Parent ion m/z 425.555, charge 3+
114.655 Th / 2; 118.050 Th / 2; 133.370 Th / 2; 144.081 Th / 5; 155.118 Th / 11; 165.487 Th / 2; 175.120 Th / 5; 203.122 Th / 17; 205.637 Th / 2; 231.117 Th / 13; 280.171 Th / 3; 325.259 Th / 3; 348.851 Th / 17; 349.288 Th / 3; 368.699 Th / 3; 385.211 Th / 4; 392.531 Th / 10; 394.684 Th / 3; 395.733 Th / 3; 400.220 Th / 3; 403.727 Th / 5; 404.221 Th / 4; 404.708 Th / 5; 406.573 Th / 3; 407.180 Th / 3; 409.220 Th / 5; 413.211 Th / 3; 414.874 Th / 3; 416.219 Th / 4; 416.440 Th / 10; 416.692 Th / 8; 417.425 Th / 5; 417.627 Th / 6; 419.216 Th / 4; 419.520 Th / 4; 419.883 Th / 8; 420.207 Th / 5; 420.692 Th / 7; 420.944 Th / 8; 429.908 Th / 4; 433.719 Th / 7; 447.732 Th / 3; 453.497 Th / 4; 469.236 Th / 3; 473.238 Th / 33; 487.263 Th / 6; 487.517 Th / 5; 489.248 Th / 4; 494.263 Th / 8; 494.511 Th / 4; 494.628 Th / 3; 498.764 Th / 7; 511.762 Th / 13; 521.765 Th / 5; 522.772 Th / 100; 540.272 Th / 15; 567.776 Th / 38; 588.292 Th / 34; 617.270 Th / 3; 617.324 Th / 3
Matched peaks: 175.12 -> y1, 409.22 -> y3, 404.71 -> y6++, 473.24 -> y7++, 522.77 -> y8++, 348.85 -> y8+++, 588.29 -> y9++, 392.53 -> y9+++, 231.12 -> b2, 433.72 -> b7++, 469.24 -> b8++, 203.12 -> a2, 419.88 -> prec-NH3+++
Potential peptides:
1. VMVHRQDAYR - almost certain, 99%
Elemental formula: C54H87N19O15S; Calculated mass: 1273.6350 Da; Intensity explained: 50%; Cleavages seen: 7 of 9; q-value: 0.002; Source protein: SR-related and CTD-associated factor 4 (Scaf4, Q7TSH6); Organism: Mus musculus; Order taken from the database: R5-D7

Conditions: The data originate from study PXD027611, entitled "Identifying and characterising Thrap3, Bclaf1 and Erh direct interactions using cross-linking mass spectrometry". Species: Mus musculus. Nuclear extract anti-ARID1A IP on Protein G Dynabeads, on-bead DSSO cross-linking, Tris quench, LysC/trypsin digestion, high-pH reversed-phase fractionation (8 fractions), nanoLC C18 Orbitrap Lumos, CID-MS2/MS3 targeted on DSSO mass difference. The protein sample was treated with trypsin for digestion. Instrument: Orbitrap Fusion Lumos, CID.